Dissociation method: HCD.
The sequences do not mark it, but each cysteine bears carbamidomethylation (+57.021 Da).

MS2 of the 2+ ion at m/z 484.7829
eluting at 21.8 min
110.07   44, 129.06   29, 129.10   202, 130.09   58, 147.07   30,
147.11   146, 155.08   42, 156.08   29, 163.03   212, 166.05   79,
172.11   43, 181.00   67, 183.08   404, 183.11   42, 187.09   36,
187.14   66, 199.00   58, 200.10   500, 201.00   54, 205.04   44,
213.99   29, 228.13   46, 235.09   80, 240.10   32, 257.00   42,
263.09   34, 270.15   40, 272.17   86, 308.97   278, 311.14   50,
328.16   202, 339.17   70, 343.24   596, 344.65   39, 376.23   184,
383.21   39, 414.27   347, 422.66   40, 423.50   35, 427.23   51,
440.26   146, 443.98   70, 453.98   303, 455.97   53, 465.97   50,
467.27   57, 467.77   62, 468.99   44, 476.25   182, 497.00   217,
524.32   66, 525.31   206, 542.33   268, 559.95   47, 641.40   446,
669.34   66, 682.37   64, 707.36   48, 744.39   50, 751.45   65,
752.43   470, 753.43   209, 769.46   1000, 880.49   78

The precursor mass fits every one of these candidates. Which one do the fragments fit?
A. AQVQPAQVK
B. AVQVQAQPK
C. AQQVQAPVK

(C)

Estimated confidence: very strong
Fragment annotation:
769.46 y7+
343.24 y3+
200.10 b2+
752.43 y7-NH3+
641.40 y6+
183.08 b2-NH3+
414.27 y4+
542.33 y5+
525.31 y5-NH3+
129.10 y1-H2O+
328.16 b3+
147.11 y1+
880.49 y8-NH3+
130.09 y1-NH3+
427.23 b4+
311.14 b3-NH3+
228.13 int(QV)
172.11 a2+